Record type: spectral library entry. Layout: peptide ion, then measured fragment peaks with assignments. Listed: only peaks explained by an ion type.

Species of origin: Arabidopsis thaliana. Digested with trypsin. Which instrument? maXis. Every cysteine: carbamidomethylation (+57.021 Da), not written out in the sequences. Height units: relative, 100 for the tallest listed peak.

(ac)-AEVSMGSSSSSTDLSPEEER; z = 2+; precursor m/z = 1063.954
    {304.160, 8} <y2>
    {342.169, 6} <b3>
    {411.186, 23} <b4-H2O>
    {429.201, 7} <b4>
    {433.209, 6} <y3>
    {542.227, 12} <b5-H2O>
    {544.233, 4} <y4-H2O>
    {560.237, 5} <b5>
    {562.248, 6} <y4>
    {617.259, 19} <b6>
    {659.300, 100} <y5>
    {704.292, 32} <b7>
    {746.328, 81} <y6>
    {773.310, 12} <b8-H2O>
    {859.419, 7} <y7>
    {878.339, 5} <b9>
    {947.370, 10} <b10-H2O>
    {974.437, 15} <y8>
    {1054.954, 20} <parent-H2O++>
    {1075.487, 6} <y9>
    {1135.452, 5} <b12-H2O>
    {1162.524, 9} <y10>
    {1232.517, 8} <y11-NH3>
    {1249.554, 16} <y11>
    {1268.484, 6} <b13>
    {1336.592, 13} <y12>
    {1381.578, 7} <b14>
    {1468.605, 15} <b15>
    {1510.644, 10} <y14>
    {1567.679, 8} <y15>
    {1785.748, 7} <y17>
Chance of being right: 99%

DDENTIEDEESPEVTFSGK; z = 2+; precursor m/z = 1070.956
    {291.167, 25} <y3>
    {438.235, 20} <y4>
    {474.146, 15} <b4>
    {539.283, 100} <y5>
    {557.177, 17} <b5-H2O>
    {575.192, 35} <b5>
    {638.348, 12} <y6>
    {670.262, 49} <b6-H2O>
    {688.282, 22} <b6>
    {800.299, 29} <b7-NH3>
    {817.320, 22} <b7>
    {864.444, 82} <y8>
    {951.471, 21} <y9>
    {1061.946, 52} <parent-H2O++>
    {1063.497, 15} <y10-NH3>
    {1080.518, 15} <y10>
    {1277.471, 19} <b11>
    {1453.627, 84} <y13>
    {1566.712, 11} <y14>
Chance of being right: 99%